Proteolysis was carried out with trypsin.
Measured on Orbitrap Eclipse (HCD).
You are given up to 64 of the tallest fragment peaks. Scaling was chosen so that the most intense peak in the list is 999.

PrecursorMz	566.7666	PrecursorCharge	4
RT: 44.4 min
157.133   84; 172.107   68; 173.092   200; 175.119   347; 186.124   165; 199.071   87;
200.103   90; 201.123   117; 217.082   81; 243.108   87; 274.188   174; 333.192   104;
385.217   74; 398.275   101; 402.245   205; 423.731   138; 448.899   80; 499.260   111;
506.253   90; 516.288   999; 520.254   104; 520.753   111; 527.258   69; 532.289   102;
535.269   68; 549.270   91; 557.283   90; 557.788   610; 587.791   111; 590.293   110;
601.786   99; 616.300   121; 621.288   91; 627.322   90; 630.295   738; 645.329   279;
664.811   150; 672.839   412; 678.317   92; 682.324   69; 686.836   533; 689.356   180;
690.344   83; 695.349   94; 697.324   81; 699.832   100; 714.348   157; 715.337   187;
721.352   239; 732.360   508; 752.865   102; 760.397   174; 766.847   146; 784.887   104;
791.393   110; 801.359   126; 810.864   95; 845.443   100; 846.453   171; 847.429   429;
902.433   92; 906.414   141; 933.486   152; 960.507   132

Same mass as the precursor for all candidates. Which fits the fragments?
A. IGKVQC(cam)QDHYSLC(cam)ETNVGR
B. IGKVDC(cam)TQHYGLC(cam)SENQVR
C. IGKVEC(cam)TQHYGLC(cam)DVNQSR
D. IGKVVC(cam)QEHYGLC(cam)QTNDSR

B. b and y ions with a match: 5 for A, 14 for B, 4 for C and 3 for D.

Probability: 99%
Interpreted peaks:
175.12,y1
186.12,internal-GK
199.07,internal-SE-H2O
217.08,internal-SE
243.11,internal-NQ
274.19,y2
385.22,y3-NH3
398.28,b4
402.25,y3
499.26,y4-NH3
516.29,y4
520.25,b9++
520.75,b9++ isotope
601.79,b10++
621.29,b11-H2O++
627.32,y5-H2O
630.30,b11++
645.33,y5
678.32,b12-NH3++
686.84,b12++
697.32,b18+++
714.35,y6-H2O
715.34,y6-NH3
732.36,y6
766.85,b13++
801.36,b14-H2O++
902.43,b8
Likely interfering peptide: TALSAVDATQR (2+), giving b2 173.09, y6 689.36, y7 760.40, y8 847.43, y9 960.51